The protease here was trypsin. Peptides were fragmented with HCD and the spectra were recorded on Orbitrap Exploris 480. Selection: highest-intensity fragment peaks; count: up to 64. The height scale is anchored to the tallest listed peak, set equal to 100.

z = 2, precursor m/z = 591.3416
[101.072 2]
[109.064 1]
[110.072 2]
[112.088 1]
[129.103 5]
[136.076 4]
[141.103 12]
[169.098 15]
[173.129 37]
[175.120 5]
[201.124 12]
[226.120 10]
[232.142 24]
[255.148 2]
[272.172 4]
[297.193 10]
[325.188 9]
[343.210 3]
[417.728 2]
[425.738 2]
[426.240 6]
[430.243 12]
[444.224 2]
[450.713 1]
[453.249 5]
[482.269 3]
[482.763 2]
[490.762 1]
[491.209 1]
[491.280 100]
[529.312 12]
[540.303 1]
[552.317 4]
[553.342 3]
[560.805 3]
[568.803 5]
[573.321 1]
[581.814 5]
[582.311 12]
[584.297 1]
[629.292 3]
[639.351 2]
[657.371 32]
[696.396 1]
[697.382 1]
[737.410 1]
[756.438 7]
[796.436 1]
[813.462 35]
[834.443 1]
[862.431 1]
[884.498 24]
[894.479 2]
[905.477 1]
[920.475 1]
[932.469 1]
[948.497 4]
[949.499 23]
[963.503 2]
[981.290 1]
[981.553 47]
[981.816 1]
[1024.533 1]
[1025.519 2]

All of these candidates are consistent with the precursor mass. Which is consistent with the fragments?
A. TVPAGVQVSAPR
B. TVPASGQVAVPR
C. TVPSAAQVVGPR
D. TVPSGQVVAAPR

A
For the b and y ions, the match counts are 13 for A, 7 for B, 6 for C and 7 for D.

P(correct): 0.99
Fragment ions: 175.120 -> y1, 272.172 -> y2, 343.210 -> y3, 430.243 -> y4, 529.312 -> y5, 657.371 -> y6, 756.438 -> y7, 813.462 -> y8, 884.498 -> y9, 981.553 -> y10, 491.280 -> y10++, 201.124 -> b2, 426.240 -> b5, 255.148 -> y2-NH3, 796.436 -> y8-NH3, 482.269 -> y10-H2O++, 482.763 -> y10-NH3++, 173.129 -> a2, 141.103 -> int PA-CO, 169.098 -> int PA, 226.120 -> int PAG, 325.188 -> int VPAG, 453.249 -> int PAGVQ, 552.317 -> int PAGVQV, 101.072 -> Imm-Q, 112.088 -> Imm-R-NH3